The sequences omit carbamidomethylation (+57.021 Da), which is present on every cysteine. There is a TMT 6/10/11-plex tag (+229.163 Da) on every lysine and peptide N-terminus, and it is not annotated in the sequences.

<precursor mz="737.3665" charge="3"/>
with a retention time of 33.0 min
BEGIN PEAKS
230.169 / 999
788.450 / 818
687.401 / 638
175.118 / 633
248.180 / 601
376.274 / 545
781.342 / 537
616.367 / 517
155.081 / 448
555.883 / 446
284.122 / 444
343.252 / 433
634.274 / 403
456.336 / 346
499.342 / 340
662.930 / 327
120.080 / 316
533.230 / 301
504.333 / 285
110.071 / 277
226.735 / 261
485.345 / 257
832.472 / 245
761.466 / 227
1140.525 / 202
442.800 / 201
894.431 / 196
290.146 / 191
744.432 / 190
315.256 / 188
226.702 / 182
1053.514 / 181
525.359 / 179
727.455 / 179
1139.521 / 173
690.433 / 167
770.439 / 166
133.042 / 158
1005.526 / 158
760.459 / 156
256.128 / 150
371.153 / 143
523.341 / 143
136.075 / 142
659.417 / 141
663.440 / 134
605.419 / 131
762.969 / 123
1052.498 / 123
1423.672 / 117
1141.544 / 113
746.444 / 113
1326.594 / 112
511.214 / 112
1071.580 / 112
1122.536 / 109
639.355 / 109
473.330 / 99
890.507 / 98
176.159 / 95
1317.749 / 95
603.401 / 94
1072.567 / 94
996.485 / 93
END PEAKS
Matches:
* ILCATPGESGTLFTGGEDR: 99%
Modifications: only the fixed ones
Elemental formula: C91[13C]4H153N24[15N]O33S
Calculated mass: 2209.0888 Da
Error: -5.0 ppm
Matched intensity: 53%
Bond coverage: 13 of 18
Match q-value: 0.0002
Source protein: Uncharacterized protein At1g65030 (At1g65030, Q8H177)
Position in protein: 216-234
Species: Arabidopsis thaliana
Observed mass: 2209.078 Da
Stretches of unproven order: P6-E8, G10-T11, G15-E17
Annotation: y1 +R = 175.118 | y2 +D = 290.146 | y5 +GGE = 533.230 | y6 +T = 634.274 | y7 +F = 781.342 | y8 +L = 894.431 | y10 +GT = 1052.498 | y11 +S = 1139.521 | b1 +I = 343.252 | b2 +L = 456.336 | b3 +C = 616.367 | b4 +A = 687.401 | b5 +T = 788.450 | b8 +PGE = 1071.580 | b5-H2O = 770.439 | a1 = 315.256 | a4 = 659.417 | a5 = 760.459 | internal TPG = 256.128 | internal PGE = 284.122 | internal PGES = 371.153 | imm. F = 120.080 | imm. C(cam) = 133.042 | cleaved tag = 230.169 | b8 iso1 = 1072.567 | y11 iso1 = 1140.525 | y11 iso2 = 1141.544

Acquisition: The sample under study is from Arabidopsis thaliana. Sample details: material: whole seedlings. Enzymatic digestion was performed using trypsin. Mass spectrometer: Q Exactive. Fragmentation method: HCD.